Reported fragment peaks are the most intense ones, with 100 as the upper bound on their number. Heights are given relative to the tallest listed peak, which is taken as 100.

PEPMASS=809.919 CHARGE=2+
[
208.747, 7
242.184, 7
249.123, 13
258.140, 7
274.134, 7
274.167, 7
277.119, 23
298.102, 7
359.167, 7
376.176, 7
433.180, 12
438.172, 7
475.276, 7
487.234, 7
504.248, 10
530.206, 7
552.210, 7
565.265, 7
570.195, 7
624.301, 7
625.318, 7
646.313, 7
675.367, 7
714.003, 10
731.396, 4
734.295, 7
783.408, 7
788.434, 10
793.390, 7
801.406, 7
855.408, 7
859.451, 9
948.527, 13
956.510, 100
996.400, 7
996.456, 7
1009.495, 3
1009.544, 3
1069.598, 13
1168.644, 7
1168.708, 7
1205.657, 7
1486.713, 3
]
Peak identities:
| m/z | ion |
|---|---|
| 731.396 | y6 |
| 788.434 | y7 |
| 859.451 | y8 |
| 956.510 | y9 |
| 1069.598 | y10 |
| 277.119 | b2 |
| 242.184 | y2-H2O |
| 433.180 | b4-H2O |
| 249.123 | a2 |
| 801.406 | precursor-NH3++ |
Leading candidate: FESSVLPAGQQTNLK (confidence 90%)
Modifications: none; Formula: C71H115N19O24; Calculated monoisotopic mass: 1617.8362 Da; Intensity explained: 47%; Bond coverage: 6 of 14

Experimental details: Biological source: Oncorhynchus mykiss. Sample details: material: posterior intestinal mucosa; treatment: mock exposure (sterile tryptic soya broth); time: 3 days post exposure; extract: FASP tryptic digest. Digestion of the proteins employed trypsin. The spectra were recorded on TripleTOF 5600.